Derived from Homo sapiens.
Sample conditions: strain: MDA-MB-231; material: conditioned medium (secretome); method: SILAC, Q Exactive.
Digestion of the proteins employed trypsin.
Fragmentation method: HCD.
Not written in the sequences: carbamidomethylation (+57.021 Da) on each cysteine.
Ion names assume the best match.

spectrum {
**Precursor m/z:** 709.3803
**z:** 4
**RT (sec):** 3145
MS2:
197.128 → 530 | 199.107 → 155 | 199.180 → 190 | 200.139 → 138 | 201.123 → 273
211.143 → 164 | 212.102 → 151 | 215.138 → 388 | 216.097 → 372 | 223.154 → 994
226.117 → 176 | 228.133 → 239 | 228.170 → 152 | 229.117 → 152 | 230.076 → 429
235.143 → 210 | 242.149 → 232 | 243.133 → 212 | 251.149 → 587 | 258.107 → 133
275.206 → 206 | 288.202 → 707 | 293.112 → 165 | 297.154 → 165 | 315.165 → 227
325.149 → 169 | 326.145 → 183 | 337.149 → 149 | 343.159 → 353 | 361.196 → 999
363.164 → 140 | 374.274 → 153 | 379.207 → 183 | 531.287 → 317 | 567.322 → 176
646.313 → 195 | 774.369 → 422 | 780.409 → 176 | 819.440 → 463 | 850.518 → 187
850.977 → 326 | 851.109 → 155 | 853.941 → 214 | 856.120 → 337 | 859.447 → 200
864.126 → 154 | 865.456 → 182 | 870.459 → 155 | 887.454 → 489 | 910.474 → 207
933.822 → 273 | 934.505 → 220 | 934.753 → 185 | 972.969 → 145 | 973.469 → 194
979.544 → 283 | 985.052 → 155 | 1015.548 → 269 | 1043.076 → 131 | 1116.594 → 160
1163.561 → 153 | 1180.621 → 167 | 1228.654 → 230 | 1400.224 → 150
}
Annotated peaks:
- 288.202: y2
- 531.287: y4
- 646.313: y5
- 774.369: y6
- 887.454: y7
- 1015.548: y8
- 985.052: y16(2+)
- 1228.654: y21(2+)
- 819.440: y21(3+)
- 251.149: b2
- 379.207: b3
- 853.941: b15(2+)
- 361.196: b3-H2O
- 780.409: b14-H2O(2+)
- 223.154: a2
- 226.117: internal PGA
Plausible peptides:
1) HIQPGAFDTLDRLLELKLQDNELR 0.90
Formula: C125H204N36O39
Error: -5.8 ppm
Cleavages seen: 10 of 23
From protein: Vasorin (VASN, Q6EMK4)
Location: 138-161
Organism: Homo sapiens